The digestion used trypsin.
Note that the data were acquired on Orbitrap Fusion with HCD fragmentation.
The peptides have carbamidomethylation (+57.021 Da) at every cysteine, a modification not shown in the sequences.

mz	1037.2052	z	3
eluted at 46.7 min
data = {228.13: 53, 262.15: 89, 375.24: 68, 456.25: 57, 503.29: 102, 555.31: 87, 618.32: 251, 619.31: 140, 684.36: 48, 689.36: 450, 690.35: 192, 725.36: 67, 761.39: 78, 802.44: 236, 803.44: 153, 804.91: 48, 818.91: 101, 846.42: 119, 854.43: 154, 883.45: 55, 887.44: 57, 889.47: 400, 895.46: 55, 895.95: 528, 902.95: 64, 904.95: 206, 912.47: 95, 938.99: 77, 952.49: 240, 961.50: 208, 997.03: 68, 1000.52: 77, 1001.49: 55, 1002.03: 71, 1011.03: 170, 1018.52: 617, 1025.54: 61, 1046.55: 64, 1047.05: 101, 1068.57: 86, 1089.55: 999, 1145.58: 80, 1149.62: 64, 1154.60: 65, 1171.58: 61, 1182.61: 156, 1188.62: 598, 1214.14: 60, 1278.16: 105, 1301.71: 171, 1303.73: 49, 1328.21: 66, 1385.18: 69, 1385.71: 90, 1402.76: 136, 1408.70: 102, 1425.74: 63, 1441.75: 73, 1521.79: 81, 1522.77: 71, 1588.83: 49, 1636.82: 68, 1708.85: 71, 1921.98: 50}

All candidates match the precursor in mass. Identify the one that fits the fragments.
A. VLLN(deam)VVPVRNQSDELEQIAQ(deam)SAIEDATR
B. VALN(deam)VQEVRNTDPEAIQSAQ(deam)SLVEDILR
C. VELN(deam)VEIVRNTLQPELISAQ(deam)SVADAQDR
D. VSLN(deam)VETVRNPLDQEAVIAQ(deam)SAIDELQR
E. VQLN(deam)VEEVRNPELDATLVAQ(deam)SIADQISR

E
Matched ions (b and y): 0 for A, 0 for B, 0 for C, 1 for D and 35 for E.

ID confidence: fairly confident, 95%
Fragment annotation: [(228.13, "b_2"), (262.15, "y_2"), (375.24, "y_3"), (456.25, "b_4"), (503.29, "y_4"), (555.31, "b_5"), (618.32, "y_5"), (684.36, "b_6"), (689.36, "y_6"), (761.39, "b_13^2+"), (802.44, "y_7"), (818.91, "b_14^2+"), (854.43, "b_15^2+"), (889.47, "y_8"), (895.95, "b_16-H2O^2+"), (904.95, "b_16^2+"), (912.47, "b_8"), (952.49, "b_17-H2O^2+"), (961.50, "b_17^2+"), (1001.49, "y_9-NH3"), (1002.03, "b_18-H2O^2+"), (1011.03, "b_18^2+"), (1018.52, "y_9"), (1046.55, "b_19^2+"), (1047.05, "b_19^2+ isotope"), (1068.57, "b_9"), (1089.55, "y_10"), (1145.58, "b_21-H2O^2+"), (1154.60, "b_21^2+"), (1171.58, "y_11-NH3"), (1182.61, "b_10"), (1188.62, "y_11"), (1278.16, "y_23^2+"), (1301.71, "y_12"), (1385.18, "y_25^2+"), (1385.71, "y_13-NH3"), (1402.76, "y_13"), (1408.70, "b_12"), (1441.75, "y_26^2+"), (1521.79, "b_13"), (1588.83, "y_15"), (1636.82, "b_14"), (1921.98, "b_17")]